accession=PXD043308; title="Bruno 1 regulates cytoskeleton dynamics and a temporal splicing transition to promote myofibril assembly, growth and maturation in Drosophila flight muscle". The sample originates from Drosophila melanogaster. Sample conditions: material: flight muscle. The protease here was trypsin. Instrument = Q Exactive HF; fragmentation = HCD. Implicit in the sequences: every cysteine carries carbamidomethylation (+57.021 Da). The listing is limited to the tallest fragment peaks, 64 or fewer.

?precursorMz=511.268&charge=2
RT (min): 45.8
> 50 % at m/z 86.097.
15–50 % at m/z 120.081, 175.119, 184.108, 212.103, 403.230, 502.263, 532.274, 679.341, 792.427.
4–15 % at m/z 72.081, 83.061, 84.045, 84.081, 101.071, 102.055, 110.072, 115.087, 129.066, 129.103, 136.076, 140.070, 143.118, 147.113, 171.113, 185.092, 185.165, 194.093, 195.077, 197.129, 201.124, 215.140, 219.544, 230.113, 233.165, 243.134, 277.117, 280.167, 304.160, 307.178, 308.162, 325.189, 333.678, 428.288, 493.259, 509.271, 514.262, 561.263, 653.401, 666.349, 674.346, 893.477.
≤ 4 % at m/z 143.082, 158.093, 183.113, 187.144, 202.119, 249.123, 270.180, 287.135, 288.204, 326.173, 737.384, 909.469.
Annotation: Imm-V at 72.081 | Imm-E-H2O at 84.045 | Imm-L/I at 86.097 | a1 at 101.071 | Imm-E at 102.055 | Imm-F at 120.081 | y1-NH3 at 158.093 | y1 at 175.119 | int. TL-CO at 187.144 | int. TL-H2O at 197.129 | a2 at 202.119 | b2-H2O at 212.103 | int. TL at 215.140 | b2 at 230.113 | int. FE-CO at 249.123 | int. FE at 277.117 | y2-NH3 at 287.135 | y2 at 304.160 | b3-H2O at 325.189 | b3-NH3 at 326.173 | y3 at 403.230 | precursor-H2O^2+ at 502.263 | y4-H2O at 514.262 | y4 at 532.274 | y5 at 679.341 | y6 at 792.427 | y7 at 893.477
Leading candidate: QTLFEVER, probability 0.99
Modified residues: none
Formula: C45H72N12O15
Protein's organism: Drosophila melanogaster
Measured neutral mass: 1020.521 Da